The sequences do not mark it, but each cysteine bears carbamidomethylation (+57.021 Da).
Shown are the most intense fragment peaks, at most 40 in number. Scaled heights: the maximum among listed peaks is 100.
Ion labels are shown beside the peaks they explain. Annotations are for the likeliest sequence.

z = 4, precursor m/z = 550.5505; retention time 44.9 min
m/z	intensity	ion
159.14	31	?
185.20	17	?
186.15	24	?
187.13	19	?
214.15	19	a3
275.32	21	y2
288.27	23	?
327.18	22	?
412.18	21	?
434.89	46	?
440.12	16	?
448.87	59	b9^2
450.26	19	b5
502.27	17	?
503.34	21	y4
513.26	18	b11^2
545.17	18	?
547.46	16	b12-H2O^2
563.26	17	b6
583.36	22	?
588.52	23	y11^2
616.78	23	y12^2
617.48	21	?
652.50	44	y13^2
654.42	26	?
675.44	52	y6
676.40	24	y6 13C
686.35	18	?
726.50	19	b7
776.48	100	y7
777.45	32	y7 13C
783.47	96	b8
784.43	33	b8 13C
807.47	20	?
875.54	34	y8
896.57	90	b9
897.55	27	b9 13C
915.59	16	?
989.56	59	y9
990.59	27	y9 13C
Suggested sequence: AGLAHLYGIAGSVNVTGDEVKK (0.99)
Modifications: none
Calculated monoisotopic mass: 2198.1695 Da
Mass error: +1.5 ppm
Cleavages seen: 13 of 21
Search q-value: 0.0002
Protein match: Fructose-1,6-bisphosphatase isozyme 2 (FBP2, O00757)
Protein's organism: Homo sapiens

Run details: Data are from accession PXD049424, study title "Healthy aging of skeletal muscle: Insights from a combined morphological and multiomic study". Source organism: Homo sapiens. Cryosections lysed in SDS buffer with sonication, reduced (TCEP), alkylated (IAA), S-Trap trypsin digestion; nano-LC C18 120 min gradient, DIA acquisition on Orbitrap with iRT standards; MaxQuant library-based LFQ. Recorded for this sample: material: skeletal muscle biopsy; clinical group: healthy (no neuromuscular disorder); extract: whole tissue protein lysate, tryptic digest. Proteolytic enzyme: trypsin. For these measurements the instrument was Orbitrap Fusion Lumos and fragmentation was done by HCD. Expect fragment mass errors of up to 0.5 m/z.